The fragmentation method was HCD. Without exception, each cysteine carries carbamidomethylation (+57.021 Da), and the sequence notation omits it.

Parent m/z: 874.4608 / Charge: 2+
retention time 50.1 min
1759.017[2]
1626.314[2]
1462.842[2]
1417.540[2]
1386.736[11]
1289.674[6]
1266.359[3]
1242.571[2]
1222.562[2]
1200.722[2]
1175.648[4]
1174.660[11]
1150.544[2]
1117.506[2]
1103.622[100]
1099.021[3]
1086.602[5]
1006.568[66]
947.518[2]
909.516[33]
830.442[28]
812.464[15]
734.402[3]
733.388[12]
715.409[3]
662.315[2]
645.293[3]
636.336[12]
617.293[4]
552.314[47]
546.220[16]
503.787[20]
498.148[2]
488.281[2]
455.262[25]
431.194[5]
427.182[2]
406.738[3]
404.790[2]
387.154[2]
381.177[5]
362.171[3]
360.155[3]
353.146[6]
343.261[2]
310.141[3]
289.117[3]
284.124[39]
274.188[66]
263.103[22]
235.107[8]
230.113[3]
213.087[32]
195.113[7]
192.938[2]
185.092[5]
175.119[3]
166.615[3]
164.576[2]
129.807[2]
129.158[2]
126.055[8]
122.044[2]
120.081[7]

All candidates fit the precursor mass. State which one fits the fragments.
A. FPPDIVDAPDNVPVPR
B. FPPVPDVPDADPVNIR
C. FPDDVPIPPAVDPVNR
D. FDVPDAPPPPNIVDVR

D fits best. How many b and y ions match? 1 for A, 2 for B, 3 for C and 17 for D.

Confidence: very strong, 99%
Fragment annotation: 1103.622 (y10), 1006.568 (y9), 274.188 (y2), 552.314 (y10++), 284.124 (int. PDA), 909.516 (y8), 213.087 (int. PD), 455.262 (y8++), 263.103 (b2), 503.787 (y9++), 812.464 (y7), 636.336 (y12-H2O++), 1174.660 (y11), 1386.736 (y13), 235.107 (a2), 120.081 (immonium F), 195.113 (int. PP), 1289.674 (y12), 185.092 (int. PD-CO), 1086.602 (y10-NH3), 381.177 (int. PDAP), 617.293 (a6), 175.119 (y1), 715.409 (y6), 645.293 (b6), 362.171 (b3), 734.402 (y14-H2O++), 488.281 (y4), 427.182 (int. DVPD)